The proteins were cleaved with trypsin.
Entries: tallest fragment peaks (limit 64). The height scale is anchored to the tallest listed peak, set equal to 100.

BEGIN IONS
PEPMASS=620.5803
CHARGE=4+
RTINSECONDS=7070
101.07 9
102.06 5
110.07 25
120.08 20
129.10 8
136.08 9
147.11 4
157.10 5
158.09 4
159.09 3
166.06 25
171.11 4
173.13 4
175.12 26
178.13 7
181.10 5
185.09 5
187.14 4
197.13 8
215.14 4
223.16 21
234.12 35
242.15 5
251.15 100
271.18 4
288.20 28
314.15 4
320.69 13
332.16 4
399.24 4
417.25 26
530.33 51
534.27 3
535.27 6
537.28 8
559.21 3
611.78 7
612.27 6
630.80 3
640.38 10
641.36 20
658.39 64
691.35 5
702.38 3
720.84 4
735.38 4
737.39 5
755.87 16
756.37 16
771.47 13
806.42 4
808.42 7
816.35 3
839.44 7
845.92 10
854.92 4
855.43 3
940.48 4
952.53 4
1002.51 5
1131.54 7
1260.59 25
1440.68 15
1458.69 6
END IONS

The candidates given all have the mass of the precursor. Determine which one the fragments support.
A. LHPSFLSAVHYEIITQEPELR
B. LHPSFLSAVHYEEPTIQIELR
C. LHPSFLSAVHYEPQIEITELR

Choice B (LHPSFLSAVHYEEPTIQIELR).

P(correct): 0.99
Peak annotations:
  251.15 b2
  658.39 y5
  530.33 y4
  288.20 y2
  175.12 y1
  417.25 y3
  110.07 Imm-H
  223.16 a2
  641.36 y5-NH3
  120.08 Imm-F
  756.37 b13++ isotope
  755.87 b13++
  320.69 y5-H2O++
  771.47 y6
  640.38 y5-H2O
  845.92 b15-H2O++
  101.07 Imm-Q
  136.08 Imm-Y
  197.13 int TI-H2O
  691.35 b12++
  102.06 Imm-E
  242.15 int IQ
  185.09 int PS
  157.10 int PS-CO
  158.09 y1-NH3
  215.14 int TI
  187.14 int TI-CO
  332.16 int PSF
  399.24 y3-H2O
  171.11 int AV
  854.92 b15++
  271.18 y2-NH3
  952.53 b9
  314.15 int PSF-H2O
  559.21 int HYEE